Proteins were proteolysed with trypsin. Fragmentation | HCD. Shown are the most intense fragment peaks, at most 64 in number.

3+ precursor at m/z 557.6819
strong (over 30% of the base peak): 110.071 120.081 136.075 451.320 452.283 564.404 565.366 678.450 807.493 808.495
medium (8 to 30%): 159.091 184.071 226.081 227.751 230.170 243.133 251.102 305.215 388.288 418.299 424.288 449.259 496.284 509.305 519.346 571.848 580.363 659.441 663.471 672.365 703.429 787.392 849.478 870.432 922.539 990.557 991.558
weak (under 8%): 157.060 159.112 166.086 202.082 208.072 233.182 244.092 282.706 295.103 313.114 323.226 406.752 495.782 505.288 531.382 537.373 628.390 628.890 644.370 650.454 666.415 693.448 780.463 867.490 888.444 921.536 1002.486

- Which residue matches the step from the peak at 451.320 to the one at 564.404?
  gap=113.084; residue=leucine or isoleucine (L/I); residue mass=113.084

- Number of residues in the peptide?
  9 amino acid residues.

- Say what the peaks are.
  y1 +K[TMTpro] 451.320; y2 +L 564.404; y2++ 282.706; y3 +V 663.471; b1 +[TMTpro]-F 452.283; b2 +L 565.366; b3 +L 678.450; b4 +E 807.493; b5 +N 921.536; b6-H2O 990.557; a1 424.288; a2 537.373; a3 650.454; int NS-H2O 184.071; int NS 202.082; int EN-H2O 226.081; int LE 243.133; int EN 244.092; immonium F 120.081; whole tag 305.215; b4 M+1 808.495

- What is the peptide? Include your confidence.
  1) [TMTpro]-FLLENSVLK[TMTpro], 99%

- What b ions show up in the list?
  b1, b2, b3, b4 and b5.

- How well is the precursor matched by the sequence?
  The calculated value is m/z 557.6827, and the resulting error is -1.5 ppm.

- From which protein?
  Geranylgeranyl transferase type-2 subunit alpha (RABGGTA, Q92696), residues 429 to 437.